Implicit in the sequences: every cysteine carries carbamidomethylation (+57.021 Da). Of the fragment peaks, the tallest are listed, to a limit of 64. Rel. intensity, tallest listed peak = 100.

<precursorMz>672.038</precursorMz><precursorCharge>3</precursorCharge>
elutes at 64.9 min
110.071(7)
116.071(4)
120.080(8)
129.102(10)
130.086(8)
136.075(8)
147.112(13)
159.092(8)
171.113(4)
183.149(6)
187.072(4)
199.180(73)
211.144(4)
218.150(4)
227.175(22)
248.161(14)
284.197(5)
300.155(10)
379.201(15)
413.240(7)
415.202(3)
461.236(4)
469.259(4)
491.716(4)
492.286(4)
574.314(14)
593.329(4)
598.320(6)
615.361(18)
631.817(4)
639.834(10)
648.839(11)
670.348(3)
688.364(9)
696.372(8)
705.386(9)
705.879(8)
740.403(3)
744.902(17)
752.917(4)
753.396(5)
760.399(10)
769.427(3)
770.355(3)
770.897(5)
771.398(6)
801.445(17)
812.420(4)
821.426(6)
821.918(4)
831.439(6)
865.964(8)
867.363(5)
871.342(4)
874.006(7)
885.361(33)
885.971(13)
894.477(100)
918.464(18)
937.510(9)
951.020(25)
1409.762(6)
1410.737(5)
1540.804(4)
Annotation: 147.112 y1, 248.161 y2, 379.201 y3, 492.286 y4, 593.329 y5, 740.403 y6, 574.314 y9(2+), 631.817 y10(2+), 688.364 y11(2+), 744.902 y12(2+), 801.445 y13(2+), 865.964 y14(2+), 894.477 y15(2+), 951.020 y16(2+), 227.175 b2, 284.197 b3, 413.240 b4, 129.102 y1-H2O, 130.086 y1-NH3, 116.071 y2-NH3(2+), 885.971 y15-NH3(2+), 752.917 b13-H2O(2+), 199.180 a2, 171.113 int LG, 187.072 int GE, 300.155 int LGE, 110.071 Imm-H, 120.080 Imm-F
Call: LLGELLLDRHNFTIMTK
Reliability: 0.80
Other candidates: LLGELILDRHNFTIMTK 0.10
The sequence fits with Ile and with Leu.
Precursor neutral mass: 2013.092 Da
Probably co-isolated: YYRESADPLSAWLQDAK [z=3] - 218.150 y2, 461.236 y4, 760.399 y6, 831.439 y7, 918.464 y8

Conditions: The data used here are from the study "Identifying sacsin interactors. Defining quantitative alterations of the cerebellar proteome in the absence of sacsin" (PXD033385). Organisms in this study: Homo sapiens and Mus musculus. Sample conditions: strain: C57BL/6; material: cerebellum; genotype: wild type; extract: whole tissue lysate (8 M urea); method: Orbitrap Exploris 480. Protein digestion was performed with trypsin. Fragmented by HCD.